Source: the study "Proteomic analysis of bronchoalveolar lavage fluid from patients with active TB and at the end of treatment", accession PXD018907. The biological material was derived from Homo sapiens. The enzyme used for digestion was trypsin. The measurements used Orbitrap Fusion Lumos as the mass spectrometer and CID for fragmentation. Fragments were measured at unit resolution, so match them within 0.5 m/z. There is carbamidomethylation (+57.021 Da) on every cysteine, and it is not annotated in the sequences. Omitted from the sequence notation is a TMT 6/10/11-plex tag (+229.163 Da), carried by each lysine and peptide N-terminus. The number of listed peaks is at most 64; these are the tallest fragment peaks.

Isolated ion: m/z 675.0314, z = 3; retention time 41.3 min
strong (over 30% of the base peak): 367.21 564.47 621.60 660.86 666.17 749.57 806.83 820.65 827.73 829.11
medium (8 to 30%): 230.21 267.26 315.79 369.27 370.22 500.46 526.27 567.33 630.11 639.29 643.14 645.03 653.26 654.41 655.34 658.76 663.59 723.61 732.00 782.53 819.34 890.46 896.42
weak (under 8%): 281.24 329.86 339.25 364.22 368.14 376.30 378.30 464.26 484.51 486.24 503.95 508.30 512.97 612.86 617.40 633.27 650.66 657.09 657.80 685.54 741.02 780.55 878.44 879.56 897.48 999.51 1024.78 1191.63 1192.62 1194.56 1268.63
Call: HPPPPPFQNQQR[+0.9840]PPR, good, 85%
PTMs: citrullination on R12; Mass error: -1.3 ppm; Share of listed intensity explained: 53%; Protein match: Proline-rich protein 4 (PRR4, Q16378); Position in protein: 82-96; Organism: Homo sapiens; Measured neutral mass: 2022.072 Da; Stretches of unproven order: P6-F7, P13-R15
Explained peaks: 281.24: b3++ | 329.86: b4++ | 339.25: a1 | 367.21: b1 | 368.14: b1 13C | 369.27: y3 | 378.30: b5++ | 464.26: b2 | 500.46: b7++ | 508.30: y4-H2O | 512.97: y8++ | 526.27: y4 | 564.47: b8++ | 621.60: b9++ | 654.41: y5 | 655.34: y5 13C | 685.54: b10++ | 732.00: y12++ | 749.57: b11++ | 780.55: y13++ | 782.53: y6 | 827.73: b12++ | 829.11: y14++ | 896.42: y7 | 897.48: y7 13C | 999.51: b7 | 1268.63: y10